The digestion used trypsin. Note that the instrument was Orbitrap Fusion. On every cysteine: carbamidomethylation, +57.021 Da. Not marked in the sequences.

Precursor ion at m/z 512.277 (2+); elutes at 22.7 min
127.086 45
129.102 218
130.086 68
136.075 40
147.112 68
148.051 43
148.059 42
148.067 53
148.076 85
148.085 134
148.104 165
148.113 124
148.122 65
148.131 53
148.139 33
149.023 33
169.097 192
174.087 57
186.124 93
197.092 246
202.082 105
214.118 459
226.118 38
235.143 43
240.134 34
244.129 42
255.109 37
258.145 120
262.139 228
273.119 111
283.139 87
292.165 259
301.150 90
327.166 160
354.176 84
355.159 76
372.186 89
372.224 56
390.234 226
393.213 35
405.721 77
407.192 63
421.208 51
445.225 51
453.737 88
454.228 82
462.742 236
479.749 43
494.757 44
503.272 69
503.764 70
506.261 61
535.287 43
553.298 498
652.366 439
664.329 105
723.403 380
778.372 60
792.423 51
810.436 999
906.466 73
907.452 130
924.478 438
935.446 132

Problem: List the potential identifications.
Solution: VNSAVYKDK, 99%

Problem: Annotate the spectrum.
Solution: 810.436 [y7+], 553.298 [y4+], 214.118 [b2+], 652.366 [y5+], 924.478 [y8+], 723.403 [y6+], 292.165 [internal YK], 197.092 [b2-NH3+], 462.742 [y8++], 262.139 [y2+], 390.234 [y3+], 129.102 [y1-H2O+], 907.452 [y8-NH3+], 258.145 [internal SAV], 273.119 [internal NSA], 202.082 [internal NS], 186.124 [a2+], 301.150 [b3+], 372.186 [b4+], 453.737 [y8-H2O++], 283.139 [b3-H2O+], 354.176 [b4-H2O+], 454.228 [b5-NH3+], 405.721 [y7++], 355.159 [b4-NH3+], 906.466 [y8-H2O+], 503.764 [prec-NH3++], 503.272 [prec-H2O++], 147.112 [y1+], 130.086 [y1-NH3+], 407.192 [internal YKD], 506.261 [internal VYKD], 174.087 [internal NS-CO], 372.224 [y3-H2O+], 421.208 [internal SAVY], 792.423 [y7-H2O+], 535.287 [y4-H2O+], 244.129 [y2-H2O+], 136.075 [imm. Y], 255.109 [internal NSA-H2O], 240.134 [internal SAV-H2O]

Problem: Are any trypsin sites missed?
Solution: 1, located after K7.